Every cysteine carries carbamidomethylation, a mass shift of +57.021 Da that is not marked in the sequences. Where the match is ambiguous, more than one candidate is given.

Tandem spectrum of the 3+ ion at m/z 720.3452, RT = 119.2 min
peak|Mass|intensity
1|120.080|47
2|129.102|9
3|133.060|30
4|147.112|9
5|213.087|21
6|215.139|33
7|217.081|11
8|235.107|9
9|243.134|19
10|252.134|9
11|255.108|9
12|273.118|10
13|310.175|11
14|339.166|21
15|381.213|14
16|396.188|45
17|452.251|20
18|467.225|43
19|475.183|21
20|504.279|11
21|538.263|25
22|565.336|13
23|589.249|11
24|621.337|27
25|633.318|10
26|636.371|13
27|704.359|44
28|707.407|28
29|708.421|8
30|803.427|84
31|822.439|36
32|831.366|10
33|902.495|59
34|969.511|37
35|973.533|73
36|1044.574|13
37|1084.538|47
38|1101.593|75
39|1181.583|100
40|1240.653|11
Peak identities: 147.11 [y1 +K], 310.18 [y2 +Y], 381.21 [y3 +A], 452.25 [y4 +A], 565.34 [y5 +L], 636.37 [y6 +A], 707.41 [y7 +A], 822.44 [y8 +D], 969.51 [y9 +F], 1084.54 [y10 +D], 1181.58 [y11 +P], 243.13 [b2 +EI], 831.37 [b8], 129.10 [y1-18], 215.14 [a2], 475.18 [internal DFPD], 120.08 [imm. F]
Ranked matches:
1) EIVSEGTDFPDFDAALAAYK	99%
Theoretical neutral mass: 2158.0106 Da | Mass error: +1.5 ppm | Bonds covered: 13 of 19 | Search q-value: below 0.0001 | Taxon: Staphylococcus aureus | Measured neutral mass: 2158.014 Da

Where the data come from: The sample was obtained from Staphylococcus aureus. Digestion was done with trypsin. For these measurements the instrument was Orbitrap Fusion Lumos.